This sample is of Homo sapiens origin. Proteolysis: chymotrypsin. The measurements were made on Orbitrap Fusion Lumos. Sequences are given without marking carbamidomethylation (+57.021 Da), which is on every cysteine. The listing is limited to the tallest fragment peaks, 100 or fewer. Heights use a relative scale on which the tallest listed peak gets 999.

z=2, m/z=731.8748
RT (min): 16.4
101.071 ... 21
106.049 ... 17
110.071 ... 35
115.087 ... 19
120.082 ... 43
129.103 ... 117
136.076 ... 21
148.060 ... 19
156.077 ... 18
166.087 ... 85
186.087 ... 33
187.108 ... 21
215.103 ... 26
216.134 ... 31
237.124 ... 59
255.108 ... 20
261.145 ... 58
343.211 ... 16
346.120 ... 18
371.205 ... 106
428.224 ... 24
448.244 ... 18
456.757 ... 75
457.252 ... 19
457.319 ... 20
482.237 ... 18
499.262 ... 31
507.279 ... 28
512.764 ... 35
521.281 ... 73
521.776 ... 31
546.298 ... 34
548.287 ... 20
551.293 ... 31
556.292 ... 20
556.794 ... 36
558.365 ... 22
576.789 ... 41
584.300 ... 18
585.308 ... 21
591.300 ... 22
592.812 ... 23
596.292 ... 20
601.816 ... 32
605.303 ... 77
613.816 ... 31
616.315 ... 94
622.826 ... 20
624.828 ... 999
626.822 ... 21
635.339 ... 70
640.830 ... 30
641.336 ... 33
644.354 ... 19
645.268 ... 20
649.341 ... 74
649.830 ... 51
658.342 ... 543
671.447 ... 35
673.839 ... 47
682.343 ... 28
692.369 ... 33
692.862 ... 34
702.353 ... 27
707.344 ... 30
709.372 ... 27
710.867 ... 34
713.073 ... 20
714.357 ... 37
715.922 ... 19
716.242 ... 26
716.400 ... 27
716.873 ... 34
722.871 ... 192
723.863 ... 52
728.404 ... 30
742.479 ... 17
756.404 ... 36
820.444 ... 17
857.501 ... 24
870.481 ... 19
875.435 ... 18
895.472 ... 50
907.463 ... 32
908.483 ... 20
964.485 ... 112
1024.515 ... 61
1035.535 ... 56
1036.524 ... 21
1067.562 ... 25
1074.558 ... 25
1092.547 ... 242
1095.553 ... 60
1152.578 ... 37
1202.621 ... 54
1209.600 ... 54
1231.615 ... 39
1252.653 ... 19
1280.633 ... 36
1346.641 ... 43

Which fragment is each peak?
y1 +F 166.087; y2 +A 237.124; y7 707.344; y8 +I 820.444; y9 +S 907.463; y10 +G 964.485; y11 +A 1035.535; y12 +G 1092.547; y13²⁺ +R 624.828; y14²⁺ +D 682.343; b2 +VD 215.103; b3 +R 371.205; b4 +G 428.224; b5 +A 499.262; b6 +G 556.292; b8 +SI 756.404; b9²⁺ +R 456.757; b10²⁺ +E 521.281; b11²⁺ +A 556.794; b12²⁺ +G 585.308; b13²⁺ +G 613.816; b14²⁺ +A 649.341; y13-NH3 1231.615; y13-NH3²⁺ 616.315; y14-NH3 1346.641; y14-NH3²⁺ 673.839; b5-NH3 482.237; b9-NH3 895.472; b9-NH3²⁺ 448.244; b10-NH3 1024.515; b10-NH3²⁺ 512.764; b11-NH3 1095.553; b11-NH3²⁺ 548.287; b12-NH3 1152.578; b12-NH3²⁺ 576.789; b13-NH3 1209.600; b13-NH3²⁺ 605.303; b14-NH3 1280.633; b14-NH3²⁺ 640.830; a2 187.108; a3 343.211; a8 728.404; prec-H2O²⁺ 722.871; int. GAG 186.087; imm(F) 120.082; b14-NH3²⁺ 13C 641.336

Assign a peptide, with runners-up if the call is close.
- VDRGAGSIREAGGAF (confidence 0.99)

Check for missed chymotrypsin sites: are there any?
No missed sites.

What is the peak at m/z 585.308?
The peak at m/z 585.308 is b12²⁺: the first 12 residues (VDRGAGSIREAG), charge 2+.

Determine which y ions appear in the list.
y1, y2, y7, y8, y9, y10, y11, y12, y13 and y14.

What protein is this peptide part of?
ATPase inhibitor, mitochondrial (ATP5IF1, Q9UII2), residues 33 to 47.